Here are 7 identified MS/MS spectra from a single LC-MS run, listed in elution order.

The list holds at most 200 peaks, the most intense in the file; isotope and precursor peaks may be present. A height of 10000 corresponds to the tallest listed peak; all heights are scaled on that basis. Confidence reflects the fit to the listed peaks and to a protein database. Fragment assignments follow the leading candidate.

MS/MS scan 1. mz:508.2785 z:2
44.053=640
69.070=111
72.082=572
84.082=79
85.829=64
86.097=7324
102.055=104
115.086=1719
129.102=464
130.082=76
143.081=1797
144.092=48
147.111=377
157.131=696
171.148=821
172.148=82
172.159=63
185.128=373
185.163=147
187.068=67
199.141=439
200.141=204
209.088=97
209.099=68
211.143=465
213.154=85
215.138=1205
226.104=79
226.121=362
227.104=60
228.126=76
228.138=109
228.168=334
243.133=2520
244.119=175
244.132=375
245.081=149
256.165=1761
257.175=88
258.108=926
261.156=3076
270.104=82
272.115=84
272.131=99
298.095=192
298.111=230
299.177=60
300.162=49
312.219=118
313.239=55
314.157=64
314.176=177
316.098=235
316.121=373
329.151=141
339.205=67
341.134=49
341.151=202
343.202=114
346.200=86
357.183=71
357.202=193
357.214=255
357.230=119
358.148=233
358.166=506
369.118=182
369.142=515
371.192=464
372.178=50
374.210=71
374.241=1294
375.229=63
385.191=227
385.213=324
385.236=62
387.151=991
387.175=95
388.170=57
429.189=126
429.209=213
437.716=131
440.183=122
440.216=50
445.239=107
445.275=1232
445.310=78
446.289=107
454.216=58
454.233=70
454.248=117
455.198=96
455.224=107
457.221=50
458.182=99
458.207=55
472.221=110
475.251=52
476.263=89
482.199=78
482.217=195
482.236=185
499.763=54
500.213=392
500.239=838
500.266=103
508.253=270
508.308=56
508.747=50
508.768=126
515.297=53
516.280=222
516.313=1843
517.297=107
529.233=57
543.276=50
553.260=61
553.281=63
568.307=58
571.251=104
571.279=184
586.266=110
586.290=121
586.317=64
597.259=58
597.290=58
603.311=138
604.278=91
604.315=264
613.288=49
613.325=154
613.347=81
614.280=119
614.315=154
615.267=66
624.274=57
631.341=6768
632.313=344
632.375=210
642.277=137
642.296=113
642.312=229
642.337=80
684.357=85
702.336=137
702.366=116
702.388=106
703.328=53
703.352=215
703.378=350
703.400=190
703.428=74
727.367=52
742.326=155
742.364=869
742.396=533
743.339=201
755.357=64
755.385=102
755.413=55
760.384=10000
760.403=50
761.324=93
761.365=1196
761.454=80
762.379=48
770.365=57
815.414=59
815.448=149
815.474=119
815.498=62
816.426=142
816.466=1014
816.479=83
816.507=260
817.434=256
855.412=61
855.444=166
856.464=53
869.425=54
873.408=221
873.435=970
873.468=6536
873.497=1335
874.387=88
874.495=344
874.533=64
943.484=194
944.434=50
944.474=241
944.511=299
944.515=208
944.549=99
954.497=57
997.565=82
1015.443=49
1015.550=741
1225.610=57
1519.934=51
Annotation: [(147.11, "y1 +K"), (261.16, "y2 +N"), (374.24, "y3 +I"), (445.28, "y4 +A"), (516.31, "y5 +A"), (631.34, "y6 +D"), (760.38, "y7 +E"), (873.47, "y8 +I"), (944.51, "y9 +A"), (143.08, "b2 +AA"), (256.17, "b3 +I"), (385.21, "b4 +E"), (500.24, "b5 +D"), (571.28, "b6 +A"), (642.31, "b7 +A"), (755.39, "b8 +I"), (869.43, "b9 +N"), (129.10, "y1-H2O"), (130.08, "y1-NH3"), (244.13, "y2-NH3"), (357.21, "y3-NH3"), (613.33, "y6-H2O"), (614.32, "y6-NH3"), (742.36, "y7-H2O"), (743.34, "y7-NH3"), (372.18, "y7-NH3²⁺"), (855.44, "y8-H2O"), (856.46, "y8-NH3"), (482.22, "b5-H2O"), (553.26, "b6-H2O"), (115.09, "a2"), (228.17, "a3"), (543.28, "a6"), (499.76, "precursor-NH3²⁺"), (1015.55, "precursor"), (157.13, "int AI-CO"), (185.13, "int AI"), (187.07, "int DA"), (200.14, "int IN-CO"), (215.14, "int IE-CO"), (228.14, "int IN"), (243.13, "int IE"), (245.08, "int ED"), (258.11, "int DAA"), (299.18, "int AIN"), (314.18, "int AIE"), (358.17, "int IED"), (371.19, "int DAAI"), (387.15, "int EDAA"), (84.08, "K-NH3 immonium"), (86.10, "L/I immonium"), (102.06, "E immonium")]
Top candidate: AAIEDAAINK
Assignment confidence: near certain, 99%
Probable co-eluting peptide: VVIVQEAQK (2+), giving b2 199.14, y4 475.25, y5 603.31, y6 702.39, y7 815.47

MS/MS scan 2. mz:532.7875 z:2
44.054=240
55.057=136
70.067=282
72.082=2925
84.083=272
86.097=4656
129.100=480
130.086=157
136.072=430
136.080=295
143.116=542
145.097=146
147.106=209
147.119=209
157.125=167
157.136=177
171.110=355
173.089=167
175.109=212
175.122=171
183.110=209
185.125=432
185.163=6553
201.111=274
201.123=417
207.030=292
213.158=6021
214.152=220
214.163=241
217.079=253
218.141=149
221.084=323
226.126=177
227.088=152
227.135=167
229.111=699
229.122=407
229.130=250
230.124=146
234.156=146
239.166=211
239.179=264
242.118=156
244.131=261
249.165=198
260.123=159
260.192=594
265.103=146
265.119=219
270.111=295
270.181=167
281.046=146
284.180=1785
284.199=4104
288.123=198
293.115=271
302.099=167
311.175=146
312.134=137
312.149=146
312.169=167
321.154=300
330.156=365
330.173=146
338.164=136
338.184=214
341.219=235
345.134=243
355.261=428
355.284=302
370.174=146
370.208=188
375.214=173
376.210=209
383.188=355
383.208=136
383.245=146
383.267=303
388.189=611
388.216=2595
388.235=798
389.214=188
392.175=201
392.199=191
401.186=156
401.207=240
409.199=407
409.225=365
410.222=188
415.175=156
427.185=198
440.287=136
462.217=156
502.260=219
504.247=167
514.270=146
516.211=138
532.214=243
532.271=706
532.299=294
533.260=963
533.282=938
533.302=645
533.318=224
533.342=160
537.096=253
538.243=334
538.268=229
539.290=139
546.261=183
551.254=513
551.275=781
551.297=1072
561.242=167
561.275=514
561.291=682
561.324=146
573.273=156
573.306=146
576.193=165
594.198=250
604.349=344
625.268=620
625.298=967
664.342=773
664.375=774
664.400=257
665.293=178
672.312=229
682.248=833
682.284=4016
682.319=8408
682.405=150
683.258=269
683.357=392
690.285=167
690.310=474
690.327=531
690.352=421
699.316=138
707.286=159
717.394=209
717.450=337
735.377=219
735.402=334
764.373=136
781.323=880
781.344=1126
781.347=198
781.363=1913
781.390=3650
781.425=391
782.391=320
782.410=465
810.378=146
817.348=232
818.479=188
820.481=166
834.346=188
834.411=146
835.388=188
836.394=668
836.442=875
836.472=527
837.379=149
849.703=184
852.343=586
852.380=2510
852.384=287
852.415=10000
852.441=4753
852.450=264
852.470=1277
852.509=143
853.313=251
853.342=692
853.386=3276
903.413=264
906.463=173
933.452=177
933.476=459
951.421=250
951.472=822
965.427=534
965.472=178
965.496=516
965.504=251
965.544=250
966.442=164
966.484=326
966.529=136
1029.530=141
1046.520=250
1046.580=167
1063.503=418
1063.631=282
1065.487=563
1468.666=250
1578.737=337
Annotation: [(175.12, "y1 +R"), (338.18, "y2 +Y"), (409.23, "y3 +A"), (538.27, "y4 +E"), (625.30, "y5 +S"), (682.32, "y6 +G"), (781.39, "y7 +V"), (852.42, "y8 +A"), (965.50, "y9 +L"), (213.16, "b2 +VL"), (284.20, "b3 +A"), (383.27, "b4 +V"), (440.29, "b5 +G"), (321.15, "y2-NH3"), (392.20, "y3-NH3"), (665.29, "y6-NH3"), (764.37, "y7-NH3"), (834.41, "y8-H2O"), (835.39, "y8-NH3"), (185.16, "a2"), (217.08, "int SE"), (244.13, "int VGS"), (270.11, "int SEA-H2O"), (288.12, "int SEA"), (341.22, "int LAVG"), (72.08, "V immonium"), (86.10, "L/I immonium"), (214.16, "b2+i"), (410.22, "y3+i"), (782.39, "y7+i")]
Top candidate: VLAVGSEAYR
Assignment confidence: near certain, 99%

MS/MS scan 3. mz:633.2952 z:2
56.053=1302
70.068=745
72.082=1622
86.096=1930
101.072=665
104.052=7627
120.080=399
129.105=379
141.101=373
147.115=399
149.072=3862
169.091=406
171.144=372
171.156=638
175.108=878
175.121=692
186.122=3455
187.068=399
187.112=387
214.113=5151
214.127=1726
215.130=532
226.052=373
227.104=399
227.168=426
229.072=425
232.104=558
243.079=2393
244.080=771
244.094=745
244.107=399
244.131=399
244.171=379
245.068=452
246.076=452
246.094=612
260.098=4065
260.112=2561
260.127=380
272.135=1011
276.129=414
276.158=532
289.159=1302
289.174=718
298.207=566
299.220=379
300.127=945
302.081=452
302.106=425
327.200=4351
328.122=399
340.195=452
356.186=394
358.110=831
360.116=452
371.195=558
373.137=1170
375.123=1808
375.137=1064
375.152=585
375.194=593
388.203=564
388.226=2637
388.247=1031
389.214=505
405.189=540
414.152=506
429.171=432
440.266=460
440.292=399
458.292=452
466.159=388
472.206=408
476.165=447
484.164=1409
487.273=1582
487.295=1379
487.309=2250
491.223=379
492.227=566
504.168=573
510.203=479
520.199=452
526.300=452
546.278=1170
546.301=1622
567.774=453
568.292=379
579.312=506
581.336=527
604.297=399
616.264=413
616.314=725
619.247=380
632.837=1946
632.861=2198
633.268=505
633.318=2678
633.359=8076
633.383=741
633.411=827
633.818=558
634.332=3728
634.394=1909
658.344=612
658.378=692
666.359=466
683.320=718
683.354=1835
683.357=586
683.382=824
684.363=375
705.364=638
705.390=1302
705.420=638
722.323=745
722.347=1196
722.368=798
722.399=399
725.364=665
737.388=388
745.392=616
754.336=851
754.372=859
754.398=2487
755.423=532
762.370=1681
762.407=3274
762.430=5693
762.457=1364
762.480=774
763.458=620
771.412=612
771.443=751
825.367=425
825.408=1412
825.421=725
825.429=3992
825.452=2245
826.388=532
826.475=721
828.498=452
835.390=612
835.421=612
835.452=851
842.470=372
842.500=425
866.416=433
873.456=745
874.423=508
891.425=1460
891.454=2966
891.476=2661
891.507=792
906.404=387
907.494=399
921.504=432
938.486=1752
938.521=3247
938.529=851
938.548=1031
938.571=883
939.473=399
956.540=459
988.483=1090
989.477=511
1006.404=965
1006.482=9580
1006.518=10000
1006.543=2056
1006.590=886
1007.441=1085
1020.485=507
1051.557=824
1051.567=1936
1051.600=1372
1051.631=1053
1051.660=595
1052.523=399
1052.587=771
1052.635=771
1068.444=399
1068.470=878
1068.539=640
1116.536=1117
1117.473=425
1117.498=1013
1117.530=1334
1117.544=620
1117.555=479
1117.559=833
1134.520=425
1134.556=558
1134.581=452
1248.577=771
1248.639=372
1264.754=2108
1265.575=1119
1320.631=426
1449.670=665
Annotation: [(175.12, "y1 +R"), (289.16, "y2 +N"), (388.23, "y3 +V"), (487.30, "y4 +V"), (705.39, "y6 +AF"), (762.43, "y7 +G"), (891.48, "y8 +E"), (1006.48, "y9 +D"), (1134.56, "y10 +Q"), (567.77, "y10²⁺"), (260.11, "b2 +MQ"), (375.14, "b3 +D"), (504.17, "b4 +E"), (272.14, "y2-NH3"), (371.20, "y3-NH3"), (745.39, "y7-NH3"), (873.46, "y8-H2O"), (874.42, "y8-NH3"), (988.48, "y9-H2O"), (1116.54, "y10-H2O"), (1117.53, "y10-NH3"), (243.08, "b2-NH3"), (358.11, "b3-NH3"), (232.10, "a2"), (276.13, "int GAF"), (373.14, "int QDE"), (72.08, "V immonium"), (101.07, "Q immonium"), (104.05, "M immonium"), (120.08, "F immonium"), (244.08, "b2-NH3+i"), (989.48, "y9-H2O+i")]
Top candidate: MQDEGAFVVNR
Assignment confidence: near certain, 99%

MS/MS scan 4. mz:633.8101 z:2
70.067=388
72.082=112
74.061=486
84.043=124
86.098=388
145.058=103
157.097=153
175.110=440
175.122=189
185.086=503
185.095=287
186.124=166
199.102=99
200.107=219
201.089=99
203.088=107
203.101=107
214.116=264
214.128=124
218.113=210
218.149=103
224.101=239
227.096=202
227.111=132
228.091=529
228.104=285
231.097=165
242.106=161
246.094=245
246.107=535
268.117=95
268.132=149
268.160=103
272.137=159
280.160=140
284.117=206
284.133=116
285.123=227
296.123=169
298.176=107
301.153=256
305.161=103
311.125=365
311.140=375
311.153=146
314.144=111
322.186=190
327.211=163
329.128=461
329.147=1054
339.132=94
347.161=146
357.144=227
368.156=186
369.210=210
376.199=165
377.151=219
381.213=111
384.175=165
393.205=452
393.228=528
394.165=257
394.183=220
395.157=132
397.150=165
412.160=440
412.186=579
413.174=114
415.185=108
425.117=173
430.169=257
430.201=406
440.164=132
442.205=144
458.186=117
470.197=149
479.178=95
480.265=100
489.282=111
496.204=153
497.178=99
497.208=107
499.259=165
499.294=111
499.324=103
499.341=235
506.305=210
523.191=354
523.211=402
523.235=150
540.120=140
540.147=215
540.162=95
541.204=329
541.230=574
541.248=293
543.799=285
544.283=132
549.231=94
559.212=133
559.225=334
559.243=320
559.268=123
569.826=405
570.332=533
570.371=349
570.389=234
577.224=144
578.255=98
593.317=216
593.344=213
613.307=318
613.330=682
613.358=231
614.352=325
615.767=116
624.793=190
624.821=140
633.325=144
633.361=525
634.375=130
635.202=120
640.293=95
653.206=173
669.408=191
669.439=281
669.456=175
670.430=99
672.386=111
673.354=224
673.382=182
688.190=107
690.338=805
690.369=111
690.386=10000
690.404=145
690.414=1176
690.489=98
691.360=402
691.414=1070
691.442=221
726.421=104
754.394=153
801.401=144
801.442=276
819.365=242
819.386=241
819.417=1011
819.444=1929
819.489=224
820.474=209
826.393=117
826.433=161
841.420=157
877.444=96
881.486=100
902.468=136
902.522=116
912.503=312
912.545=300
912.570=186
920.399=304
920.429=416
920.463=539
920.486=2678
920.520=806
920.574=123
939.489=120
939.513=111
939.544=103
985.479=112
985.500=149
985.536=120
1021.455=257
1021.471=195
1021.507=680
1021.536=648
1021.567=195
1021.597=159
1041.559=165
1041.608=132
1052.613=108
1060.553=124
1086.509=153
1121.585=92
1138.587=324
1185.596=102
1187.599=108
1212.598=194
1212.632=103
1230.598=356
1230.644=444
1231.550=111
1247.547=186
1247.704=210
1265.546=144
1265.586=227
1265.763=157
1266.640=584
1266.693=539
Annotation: [(175.12, "y1 +R"), (322.19, "y2 +F"), (393.23, "y3 +A"), (506.31, "y4 +I"), (593.34, "y5 +S"), (690.39, "y6 +P"), (819.44, "y7 +E"), (920.49, "y8 +T"), (1021.54, "y9 +T"), (145.06, "b2 +SG"), (246.11, "b3 +T"), (347.16, "b4 +T"), (305.16, "y2-NH3"), (376.20, "y3-NH3"), (489.28, "y4-NH3"), (672.39, "y6-H2O"), (673.35, "y6-NH3"), (801.44, "y7-H2O"), (902.47, "y8-H2O"), (228.10, "b3-H2O"), (329.15, "b4-H2O"), (430.20, "b5-H2O"), (559.24, "b6-H2O"), (218.11, "a3"), (624.79, "precursor-H2O²⁺"), (1266.64, "precursor"), (157.10, "int PS-CO"), (175.11, "int TT-CO"), (185.10, "int PS"), (203.10, "int TT"), (231.10, "int TE"), (298.18, "int PSI"), (369.21, "int PSIA"), (415.19, "int TEPS"), (70.07, "P immonium"), (74.06, "T immonium"), (84.04, "E-H2O immonium"), (86.10, "L/I immonium")]
Top candidate: SGTTTEPSIAFR
Assignment confidence: near certain, 99%

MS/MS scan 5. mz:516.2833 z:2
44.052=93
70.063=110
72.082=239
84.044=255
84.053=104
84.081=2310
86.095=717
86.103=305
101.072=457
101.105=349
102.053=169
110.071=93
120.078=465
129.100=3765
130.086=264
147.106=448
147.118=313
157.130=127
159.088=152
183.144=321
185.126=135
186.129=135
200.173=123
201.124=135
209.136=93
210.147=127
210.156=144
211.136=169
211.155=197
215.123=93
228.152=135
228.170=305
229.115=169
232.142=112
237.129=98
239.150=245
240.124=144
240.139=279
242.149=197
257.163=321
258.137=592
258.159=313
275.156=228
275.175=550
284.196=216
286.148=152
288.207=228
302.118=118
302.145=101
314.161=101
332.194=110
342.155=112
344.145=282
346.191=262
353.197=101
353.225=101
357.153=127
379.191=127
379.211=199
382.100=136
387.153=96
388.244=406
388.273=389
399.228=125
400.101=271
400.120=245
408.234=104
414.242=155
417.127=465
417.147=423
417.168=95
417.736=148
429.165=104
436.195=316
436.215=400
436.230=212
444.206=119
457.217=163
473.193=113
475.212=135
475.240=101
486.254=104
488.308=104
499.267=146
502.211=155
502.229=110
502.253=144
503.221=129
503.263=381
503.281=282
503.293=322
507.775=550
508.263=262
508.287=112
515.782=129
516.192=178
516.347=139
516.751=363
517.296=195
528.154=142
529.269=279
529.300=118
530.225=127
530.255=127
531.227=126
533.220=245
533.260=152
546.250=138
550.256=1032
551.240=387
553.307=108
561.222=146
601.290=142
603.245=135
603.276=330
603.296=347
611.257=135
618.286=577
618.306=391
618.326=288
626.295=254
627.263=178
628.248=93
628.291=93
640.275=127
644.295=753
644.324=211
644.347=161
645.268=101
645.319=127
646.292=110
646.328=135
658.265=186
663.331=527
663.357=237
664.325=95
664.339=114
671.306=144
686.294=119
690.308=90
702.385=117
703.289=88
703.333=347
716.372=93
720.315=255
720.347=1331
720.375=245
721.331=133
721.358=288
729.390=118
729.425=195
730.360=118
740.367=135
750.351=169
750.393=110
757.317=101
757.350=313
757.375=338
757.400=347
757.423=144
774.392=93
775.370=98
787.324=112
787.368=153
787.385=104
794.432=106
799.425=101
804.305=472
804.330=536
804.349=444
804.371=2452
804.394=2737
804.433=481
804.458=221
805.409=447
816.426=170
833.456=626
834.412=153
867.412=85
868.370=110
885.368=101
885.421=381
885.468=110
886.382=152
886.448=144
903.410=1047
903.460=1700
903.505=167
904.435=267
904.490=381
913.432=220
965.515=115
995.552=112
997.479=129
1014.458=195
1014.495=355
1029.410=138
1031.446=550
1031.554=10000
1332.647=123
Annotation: [(147.12, "y1 +K"), (275.18, "y2 +Q"), (388.24, "y3 +I"), (503.28, "y4 +D"), (618.31, "y5 +D"), (804.39, "y6 +W"), (903.46, "y7 +V"), (228.17, "b2 +KV"), (414.24, "b3 +W"), (529.27, "b4 +D"), (644.30, "b5 +D"), (757.40, "b6 +I"), (379.21, "b6²⁺"), (885.42, "b7 +Q"), (129.10, "y1-H2O"), (130.09, "y1-NH3"), (257.16, "y2-H2O"), (258.14, "y2-NH3"), (486.25, "y4-NH3"), (601.29, "y5-NH3"), (787.37, "y6-NH3"), (886.45, "y7-NH3"), (210.16, "b2-H2O"), (211.14, "b2-NH3"), (626.30, "b5-H2O"), (627.26, "b5-NH3"), (740.37, "b6-NH3"), (867.41, "b7-H2O"), (101.11, "a1"), (200.17, "a2"), (729.39, "a6"), (507.78, "precursor-NH3²⁺"), (1031.55, "precursor"), (344.15, "int DDI"), (530.23, "int WDDI"), (72.08, "V immonium"), (84.04, "Q-NH3 immonium"), (84.08, "K-NH3 immonium"), (86.10, "L/I immonium"), (101.07, "Q immonium"), (805.41, "y6+i")]
Top candidate: KVWDDIQK
Assignment confidence: near certain, 99%

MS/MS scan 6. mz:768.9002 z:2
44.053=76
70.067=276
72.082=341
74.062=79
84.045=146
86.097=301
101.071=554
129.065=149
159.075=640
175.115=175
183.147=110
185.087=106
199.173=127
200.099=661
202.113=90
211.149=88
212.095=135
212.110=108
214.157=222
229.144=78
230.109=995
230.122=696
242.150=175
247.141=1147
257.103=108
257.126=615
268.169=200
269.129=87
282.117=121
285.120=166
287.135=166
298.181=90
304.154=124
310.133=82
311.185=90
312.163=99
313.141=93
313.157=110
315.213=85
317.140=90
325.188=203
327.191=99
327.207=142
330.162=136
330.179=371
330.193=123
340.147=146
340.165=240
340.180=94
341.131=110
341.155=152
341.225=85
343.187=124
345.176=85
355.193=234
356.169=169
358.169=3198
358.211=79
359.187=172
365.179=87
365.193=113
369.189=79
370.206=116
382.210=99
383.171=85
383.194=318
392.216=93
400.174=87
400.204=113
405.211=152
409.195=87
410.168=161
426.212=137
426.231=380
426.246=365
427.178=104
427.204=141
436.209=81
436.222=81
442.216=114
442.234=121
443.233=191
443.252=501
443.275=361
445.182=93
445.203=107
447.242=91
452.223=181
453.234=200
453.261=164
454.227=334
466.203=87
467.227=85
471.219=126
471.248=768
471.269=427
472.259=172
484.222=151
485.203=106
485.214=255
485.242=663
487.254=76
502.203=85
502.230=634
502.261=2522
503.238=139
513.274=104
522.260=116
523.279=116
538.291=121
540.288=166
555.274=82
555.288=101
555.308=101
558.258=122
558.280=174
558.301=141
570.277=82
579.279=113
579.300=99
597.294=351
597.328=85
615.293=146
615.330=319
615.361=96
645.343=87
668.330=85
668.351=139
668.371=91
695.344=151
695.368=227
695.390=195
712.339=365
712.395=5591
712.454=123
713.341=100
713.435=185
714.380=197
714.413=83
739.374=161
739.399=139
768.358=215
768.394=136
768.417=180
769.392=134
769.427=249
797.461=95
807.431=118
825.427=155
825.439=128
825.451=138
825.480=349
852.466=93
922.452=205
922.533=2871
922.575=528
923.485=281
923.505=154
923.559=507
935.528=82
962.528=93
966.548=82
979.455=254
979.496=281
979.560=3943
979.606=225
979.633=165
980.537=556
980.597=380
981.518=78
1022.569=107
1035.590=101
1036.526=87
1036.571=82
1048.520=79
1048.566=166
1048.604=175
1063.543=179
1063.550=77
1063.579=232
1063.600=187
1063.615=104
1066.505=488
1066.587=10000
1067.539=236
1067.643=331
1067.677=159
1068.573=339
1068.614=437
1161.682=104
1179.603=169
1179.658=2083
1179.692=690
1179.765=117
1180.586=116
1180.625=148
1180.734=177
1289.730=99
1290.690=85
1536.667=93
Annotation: [(175.12, "y1 +R"), (304.15, "y2 +E"), (405.21, "y3 +T"), (502.26, "y4 +P"), (615.33, "y5 +L"), (712.40, "y6 +P"), (825.48, "y7 +I"), (979.56, "y9 +GP"), (1066.59, "y10 +S"), (1179.66, "y11 +I"), (159.08, "b2 +TG"), (230.11, "b3 +A"), (358.17, "b4 +Q"), (471.25, "b5 +I"), (558.28, "b6 +S"), (615.29, "b7 +G"), (712.34, "b8 +P"), (825.45, "b9 +I"), (922.53, "b10 +P"), (1035.59, "b11 +L"), (287.14, "y2-NH3"), (485.24, "y4-NH3"), (597.33, "y5-H2O"), (695.37, "y6-NH3"), (453.26, "y8-NH3²⁺"), (962.53, "y9-NH3"), (1048.57, "y10-H2O"), (1161.68, "y11-H2O"), (1289.73, "y12-H2O"), (1290.69, "y12-NH3"), (645.34, "y12-H2O²⁺"), (212.10, "b3-H2O"), (340.17, "b4-H2O"), (341.16, "b4-NH3"), (453.23, "b5-H2O"), (454.23, "b5-NH3"), (540.29, "b6-H2O"), (597.29, "b7-H2O"), (695.34, "b8-NH3"), (807.43, "b9-H2O"), (74.06, "a1"), (202.11, "a3"), (330.18, "a4"), (443.25, "a5"), (129.07, "int GA"), (200.10, "int AQ"), (214.16, "int QI-CO"), (242.15, "int QI"), (257.13, "int GAQ"), (355.19, "int ISGP"), (370.21, "int GAQI"), (70.07, "P immonium"), (84.05, "E-H2O immonium"), (86.10, "L/I immonium"), (101.07, "Q immonium"), (472.26, "b5+i"), (713.34, "b8+i")]
Top candidate: TGAQISGPIPLPTER
Assignment confidence: near certain, 99%

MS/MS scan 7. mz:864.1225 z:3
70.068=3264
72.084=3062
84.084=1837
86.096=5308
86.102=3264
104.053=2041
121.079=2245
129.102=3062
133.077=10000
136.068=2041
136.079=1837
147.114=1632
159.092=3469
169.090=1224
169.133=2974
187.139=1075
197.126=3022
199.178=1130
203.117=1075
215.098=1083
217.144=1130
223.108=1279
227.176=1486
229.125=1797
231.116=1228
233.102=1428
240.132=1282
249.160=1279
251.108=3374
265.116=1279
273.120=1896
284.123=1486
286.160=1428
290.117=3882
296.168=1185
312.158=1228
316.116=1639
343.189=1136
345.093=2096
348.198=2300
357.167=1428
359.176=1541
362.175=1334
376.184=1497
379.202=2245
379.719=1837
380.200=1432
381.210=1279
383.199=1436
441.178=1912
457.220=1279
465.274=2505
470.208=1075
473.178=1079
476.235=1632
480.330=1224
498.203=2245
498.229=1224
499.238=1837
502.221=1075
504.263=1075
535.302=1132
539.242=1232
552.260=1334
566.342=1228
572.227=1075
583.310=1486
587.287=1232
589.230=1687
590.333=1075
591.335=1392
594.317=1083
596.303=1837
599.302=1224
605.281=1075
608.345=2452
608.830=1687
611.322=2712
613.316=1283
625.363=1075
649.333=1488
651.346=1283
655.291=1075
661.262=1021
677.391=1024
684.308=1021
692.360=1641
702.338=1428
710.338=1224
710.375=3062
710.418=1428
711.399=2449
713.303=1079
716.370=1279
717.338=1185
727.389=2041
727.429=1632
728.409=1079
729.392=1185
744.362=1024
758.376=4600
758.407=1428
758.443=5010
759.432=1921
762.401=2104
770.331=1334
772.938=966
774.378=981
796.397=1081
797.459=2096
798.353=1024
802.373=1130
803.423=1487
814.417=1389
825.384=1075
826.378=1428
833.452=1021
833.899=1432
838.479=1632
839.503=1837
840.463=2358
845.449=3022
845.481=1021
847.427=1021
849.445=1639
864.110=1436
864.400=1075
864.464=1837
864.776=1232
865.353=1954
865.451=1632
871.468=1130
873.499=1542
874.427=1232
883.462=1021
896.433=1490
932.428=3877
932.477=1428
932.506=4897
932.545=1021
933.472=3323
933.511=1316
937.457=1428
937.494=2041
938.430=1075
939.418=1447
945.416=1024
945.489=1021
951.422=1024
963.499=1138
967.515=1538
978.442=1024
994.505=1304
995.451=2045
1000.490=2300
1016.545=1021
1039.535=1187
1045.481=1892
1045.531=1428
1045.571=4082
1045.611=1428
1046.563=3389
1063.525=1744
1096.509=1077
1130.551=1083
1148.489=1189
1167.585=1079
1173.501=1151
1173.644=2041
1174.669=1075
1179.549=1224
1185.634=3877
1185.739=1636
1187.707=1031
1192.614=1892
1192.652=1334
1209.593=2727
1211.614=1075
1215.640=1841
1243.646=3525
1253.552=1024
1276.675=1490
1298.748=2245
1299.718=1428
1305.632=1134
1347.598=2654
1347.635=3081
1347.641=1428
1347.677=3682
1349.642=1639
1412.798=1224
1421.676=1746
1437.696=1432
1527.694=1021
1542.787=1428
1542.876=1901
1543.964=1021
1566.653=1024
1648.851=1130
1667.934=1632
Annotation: [(147.11, "y1 +K"), (348.20, "y3 +SN"), (649.33, "y6 +MAV"), (762.40, "y7 +L"), (849.45, "y8 +S"), (963.50, "y9 +N"), (1179.55, "y11 +DT"), (1347.68, "y13 +PA"), (286.16, "b2 +ER"), (383.20, "b3 +P"), (498.23, "b4 +D"), (611.32, "b5 +L"), (710.38, "b6 +V"), (838.48, "b7 +K"), (967.52, "b8 +E"), (1130.55, "b9 +Y"), (1243.65, "b10 +L"), (814.42, "b14²⁺"), (871.47, "b15²⁺ +N"), (129.10, "y1-H2O"), (945.49, "y9-H2O"), (803.42, "y15-H2O²⁺"), (932.48, "y17-NH3²⁺"), (692.36, "b6-H2O"), (613.32, "b10-H2O²⁺"), (1063.53, "b19-H2O²⁺"), (583.31, "a5"), (864.11, "precursor³⁺"), (284.12, "int PAD"), (70.07, "P immonium"), (84.08, "K-NH3 immonium"), (86.10, "L/I immonium"), (104.05, "M immonium"), (136.08, "Y immonium")]
Top candidate: ERPDLVKEYLPADTNSLMAVSNK
Assignment confidence: near certain, 99%

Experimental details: Sample details: organism: Lactobacillus reuteri; strain: ATCC 23272; material: cell pellet; time: 60 h growth; medium: MRS broth, anaerobic. Protein digestion was performed with trypsin. Run on TripleTOF 5600.